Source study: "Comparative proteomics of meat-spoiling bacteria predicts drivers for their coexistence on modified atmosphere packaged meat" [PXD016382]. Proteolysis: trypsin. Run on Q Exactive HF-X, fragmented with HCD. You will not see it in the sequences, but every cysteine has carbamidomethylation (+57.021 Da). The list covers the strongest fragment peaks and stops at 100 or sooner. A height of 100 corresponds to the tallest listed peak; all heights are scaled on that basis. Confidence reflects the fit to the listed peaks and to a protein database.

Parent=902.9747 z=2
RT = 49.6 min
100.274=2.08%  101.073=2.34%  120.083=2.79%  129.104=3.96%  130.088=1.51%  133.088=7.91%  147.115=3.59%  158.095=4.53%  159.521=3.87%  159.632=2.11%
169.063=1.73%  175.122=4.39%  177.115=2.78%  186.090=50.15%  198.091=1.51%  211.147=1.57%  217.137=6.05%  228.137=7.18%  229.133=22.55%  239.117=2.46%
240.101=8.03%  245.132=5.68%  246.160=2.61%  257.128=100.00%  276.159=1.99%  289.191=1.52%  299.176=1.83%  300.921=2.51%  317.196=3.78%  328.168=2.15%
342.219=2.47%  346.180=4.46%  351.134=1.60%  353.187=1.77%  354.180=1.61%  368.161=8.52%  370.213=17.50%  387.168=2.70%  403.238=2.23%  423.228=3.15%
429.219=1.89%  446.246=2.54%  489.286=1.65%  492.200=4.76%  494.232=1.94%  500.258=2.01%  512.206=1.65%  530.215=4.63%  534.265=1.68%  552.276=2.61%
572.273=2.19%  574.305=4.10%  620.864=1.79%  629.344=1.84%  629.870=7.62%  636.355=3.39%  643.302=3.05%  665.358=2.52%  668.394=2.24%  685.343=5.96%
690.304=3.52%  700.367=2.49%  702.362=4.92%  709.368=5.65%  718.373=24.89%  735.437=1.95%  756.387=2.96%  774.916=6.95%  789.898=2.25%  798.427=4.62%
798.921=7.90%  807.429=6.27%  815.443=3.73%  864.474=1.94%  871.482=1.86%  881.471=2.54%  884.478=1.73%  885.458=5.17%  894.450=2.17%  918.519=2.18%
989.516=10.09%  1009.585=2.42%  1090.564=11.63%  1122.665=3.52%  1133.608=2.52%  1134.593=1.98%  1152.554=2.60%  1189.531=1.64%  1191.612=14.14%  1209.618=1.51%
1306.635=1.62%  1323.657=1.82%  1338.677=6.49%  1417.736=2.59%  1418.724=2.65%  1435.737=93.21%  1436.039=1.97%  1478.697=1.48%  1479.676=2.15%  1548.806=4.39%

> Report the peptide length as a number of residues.
Residues: 17.

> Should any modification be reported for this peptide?
No modifications to list.

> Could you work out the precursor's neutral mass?
Subtract 1.00728 from the m/z and multiply the result by 2: 1803.935 Da.

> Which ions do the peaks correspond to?
175.122 y1, 246.160 y2, 317.196 y3, 446.246 y4, 574.305 y5, 702.362 y6, 815.443 y7, 989.516 y9, 1090.564 y10, 1191.612 y11, 1338.677 y12, 1435.737 y13, 718.373 y13^2, 774.916 y14^2, 186.090 b2, 257.128 b3, 370.213 b4, 429.219 y4-NH3, 884.478 y8-H2O, 1417.736 y13-H2O, 709.368 y13-H2O^2, 169.063 b2-NH3, 239.117 b3-H2O, 240.101 b3-NH3, 353.187 b4-NH3, 798.427 b8-H2O, 885.458 b9-H2O, 158.095 a2, 229.133 a3, 342.219 a4, 211.147 internal LP, 217.137 internal PF-CO, 245.132 internal PF, 328.168 internal PFT-H2O, 346.180 internal PFT, 534.265 internal PFTTS, 101.073 immonium Q, 120.083 immonium F

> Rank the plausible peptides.
NAALPFTTSSLQQEAAR - very strong, 99%

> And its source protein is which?
DNA topoisomerase 1 (topA, A0AAW8RFP7, Carnobacterium divergens), residues 250 to 266.